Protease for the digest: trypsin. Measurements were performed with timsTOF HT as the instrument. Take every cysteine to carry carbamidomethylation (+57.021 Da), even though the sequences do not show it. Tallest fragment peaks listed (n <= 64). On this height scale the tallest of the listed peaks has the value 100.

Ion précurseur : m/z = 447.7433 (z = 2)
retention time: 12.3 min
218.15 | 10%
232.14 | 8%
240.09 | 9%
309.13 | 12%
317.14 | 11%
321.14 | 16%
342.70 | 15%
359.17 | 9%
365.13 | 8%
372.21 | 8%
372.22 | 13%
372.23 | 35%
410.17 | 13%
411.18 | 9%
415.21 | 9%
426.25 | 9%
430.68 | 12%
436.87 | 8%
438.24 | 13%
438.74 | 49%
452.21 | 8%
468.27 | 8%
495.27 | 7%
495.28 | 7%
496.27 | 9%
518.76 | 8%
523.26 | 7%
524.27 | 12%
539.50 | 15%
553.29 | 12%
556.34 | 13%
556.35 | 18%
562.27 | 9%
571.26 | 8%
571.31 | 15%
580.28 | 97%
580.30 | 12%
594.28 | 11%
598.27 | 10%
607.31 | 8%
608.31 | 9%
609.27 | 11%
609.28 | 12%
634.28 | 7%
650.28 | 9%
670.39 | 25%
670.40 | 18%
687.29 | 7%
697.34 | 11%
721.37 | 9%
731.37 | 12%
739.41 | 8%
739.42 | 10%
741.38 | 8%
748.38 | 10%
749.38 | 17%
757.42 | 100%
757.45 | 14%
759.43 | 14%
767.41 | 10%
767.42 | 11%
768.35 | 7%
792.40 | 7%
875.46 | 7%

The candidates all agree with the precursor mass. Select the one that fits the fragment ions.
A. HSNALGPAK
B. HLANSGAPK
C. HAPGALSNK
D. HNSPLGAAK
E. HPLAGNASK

HSNALGPAK, candidate A. b and y ions matched in the spectrum: 9 for A, 5 for B, 2 for C, 4 for D and 2 for E.

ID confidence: 99%
Ion assignments: y2 218.15, y4 372.23, b4 410.17, parent-H2O++ 438.74, a5 495.27, b5 523.26, y6 556.35, b6-H2O 562.27, b6 580.28, y7 670.39, y8-H2O 739.41, b8 748.38, y8 757.42